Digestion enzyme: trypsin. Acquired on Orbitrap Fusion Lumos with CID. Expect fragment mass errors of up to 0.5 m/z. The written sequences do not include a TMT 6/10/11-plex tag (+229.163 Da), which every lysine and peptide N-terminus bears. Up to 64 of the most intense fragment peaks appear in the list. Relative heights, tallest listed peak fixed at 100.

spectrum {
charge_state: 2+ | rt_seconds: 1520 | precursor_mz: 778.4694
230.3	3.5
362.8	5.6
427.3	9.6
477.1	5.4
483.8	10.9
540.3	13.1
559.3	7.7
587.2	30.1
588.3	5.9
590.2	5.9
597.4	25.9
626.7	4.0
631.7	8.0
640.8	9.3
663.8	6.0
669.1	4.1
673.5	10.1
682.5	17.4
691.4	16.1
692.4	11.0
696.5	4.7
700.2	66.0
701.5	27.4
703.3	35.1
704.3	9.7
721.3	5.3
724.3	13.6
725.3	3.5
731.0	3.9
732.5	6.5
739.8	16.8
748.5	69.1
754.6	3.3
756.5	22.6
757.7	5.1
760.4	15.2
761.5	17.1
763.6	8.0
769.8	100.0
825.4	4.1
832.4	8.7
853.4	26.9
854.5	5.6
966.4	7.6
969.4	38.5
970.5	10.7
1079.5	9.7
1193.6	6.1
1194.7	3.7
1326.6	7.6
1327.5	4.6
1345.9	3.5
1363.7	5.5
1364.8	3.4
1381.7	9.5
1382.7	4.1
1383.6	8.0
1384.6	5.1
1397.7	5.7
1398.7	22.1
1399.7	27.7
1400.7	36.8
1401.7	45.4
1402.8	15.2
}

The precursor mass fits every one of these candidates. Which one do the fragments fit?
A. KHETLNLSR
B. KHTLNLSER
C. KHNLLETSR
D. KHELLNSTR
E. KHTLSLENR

KHELLNSTR, labeled D. Matched b and y ion counts: 8 for A, 9 for B, 9 for C, 18 for D and 8 for E.

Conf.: 99%
Fragment ions: 477.1 (y4); 590.2 (y5); 703.3 (y6); 832.4 (y7); 969.4 (y8); 587.2 (b1); 724.3 (b2); 853.4 (b3); 966.4 (b4); 483.8 (b4 2+); 1079.5 (b5); 540.3 (b5 2+); 1193.6 (b6); 597.4 (b6 2+); 640.8 (b7 2+); 1381.7 (b8); 691.4 (b8 2+); 1363.7 (b8-H2O); 559.3 (a1); 696.5 (a2); 825.4 (a3); 769.8 (precursor-H2O 2+); 588.3 (b1 M+1); 704.3 (y6 M+1); 725.3 (b2 M+1); 854.5 (b3 M+1); 970.5 (y8 M+1); 1194.7 (b6 M+1); 1382.7 (b8 M+1)